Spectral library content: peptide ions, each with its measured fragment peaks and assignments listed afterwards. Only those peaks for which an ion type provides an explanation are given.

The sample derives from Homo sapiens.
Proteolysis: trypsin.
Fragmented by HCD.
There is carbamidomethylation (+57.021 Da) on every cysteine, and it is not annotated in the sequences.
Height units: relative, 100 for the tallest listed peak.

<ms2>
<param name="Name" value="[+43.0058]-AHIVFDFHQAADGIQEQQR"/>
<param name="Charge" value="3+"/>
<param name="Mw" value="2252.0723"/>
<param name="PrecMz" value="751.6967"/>
<m_z>223.155 224.114 251.150 252.108 285.134 337.197 365.192 413.192 431.236 464.260 505.745 560.274 569.774 605.292 613.301 688.335 690.832 713.682 726.354 726.836 746.023 755.856 764.366 821.881 858.440 873.421 895.414 936.437 944.948 973.467 992.978</m_z>
<h>6 8 7 100 12 10 50 6 10 19 11 11 20 14 7 28 17 13 22 7 8 6 24 5 45 11 18 10 45 31 8</h>
<label>"HI-CO internal" "a2+" "HI internal" "b2+" "FH internal" "a3+" "b3+" "FHQ internal" "y3+" "b4+" "b8++" "y4+" "b9++" "b10++" "y11-H2O++" "y5+" "y12++" "y18+++" "b6+" "b13++" "p-NH3+++" "y13-NH3++" "y13++" "y14++" "y7+" "b7+" "y15++" "y16-NH3++" "y16++" "y8+" "y17-NH3++"</label>
</ms2>
Match confidence: 99%

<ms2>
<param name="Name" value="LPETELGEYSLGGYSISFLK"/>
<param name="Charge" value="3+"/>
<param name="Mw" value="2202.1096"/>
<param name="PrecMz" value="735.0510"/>
<m_z>136.077 147.114 173.130 187.073 201.126 260.199 328.151 365.150 407.269 457.198 494.299 570.282 607.386 683.368 694.423 740.389 851.418 857.482 869.434 914.509 971.527 1032.503 1084.611 1085.617 1101.519 1119.536 1171.648</m_z>
<h>60 8 8 3 4 8 3 3 10 4 21 19 11 14 35 5 4 14 48 31 100 10 9 10 34 10 4</h>
<label>"imm Y" "y1+" "SL-CO internal" "GE internal" "SL internal" "y2+" "PET internal" "GGYS internal" "y3+" "PETE internal" "y4+" "b5+" "y5+" "b6+" "y6+" "b7+" "b8-H2O+" "y7+" "b8+" "y8+" "y9+" "b9+" "y10+" "y10+ isotope" "b10-H2O+" "b10+" "y11+"</label>
</ms2>
Match confidence: 99%